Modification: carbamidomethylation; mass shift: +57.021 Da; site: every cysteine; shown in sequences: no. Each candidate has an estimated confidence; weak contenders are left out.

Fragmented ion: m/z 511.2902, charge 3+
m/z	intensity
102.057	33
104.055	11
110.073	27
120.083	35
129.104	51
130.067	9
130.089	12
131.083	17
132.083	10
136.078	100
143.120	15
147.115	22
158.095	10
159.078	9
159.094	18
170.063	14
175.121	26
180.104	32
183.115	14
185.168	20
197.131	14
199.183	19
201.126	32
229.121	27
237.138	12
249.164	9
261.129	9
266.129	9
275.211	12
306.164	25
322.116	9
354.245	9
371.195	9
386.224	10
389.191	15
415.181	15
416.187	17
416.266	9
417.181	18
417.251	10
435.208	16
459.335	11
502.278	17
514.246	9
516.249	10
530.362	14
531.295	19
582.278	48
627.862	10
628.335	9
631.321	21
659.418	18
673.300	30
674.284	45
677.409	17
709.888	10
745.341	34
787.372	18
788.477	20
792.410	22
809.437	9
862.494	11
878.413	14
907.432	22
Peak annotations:
147.12  y(1)
275.21  y(2)
459.34  y(4)
659.42  y(6)
709.89  y(12)^2
261.13  b(2)
389.19  b(3)
502.28  b(4)
631.32  b(5)
129.10  y(1)-H2O
130.09  y(1)-NH3
386.22  y(7)-NH3^2
627.86  y(11)-NH3^2
197.13  b(2)-CH4SO
102.06  imm(E)
104.06  imm(M)
Candidates:
1. LM(ox)QLEIEEAALKK: 0.90
Modified residues: oxidation on M2 | Explained intensity: 22% | Backbone bonds with an ion: 9 of 12 | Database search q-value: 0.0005 | Observed mass: 1530.849 Da

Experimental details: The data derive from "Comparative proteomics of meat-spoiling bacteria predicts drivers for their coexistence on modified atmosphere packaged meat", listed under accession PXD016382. Experimental condition: material: bacterial cells; medium: meat simulation medium; time: exponential growth phase. For digestion, trypsin was used. Peptides were fragmented with HCD and the spectra were recorded on Q Exactive HF-X.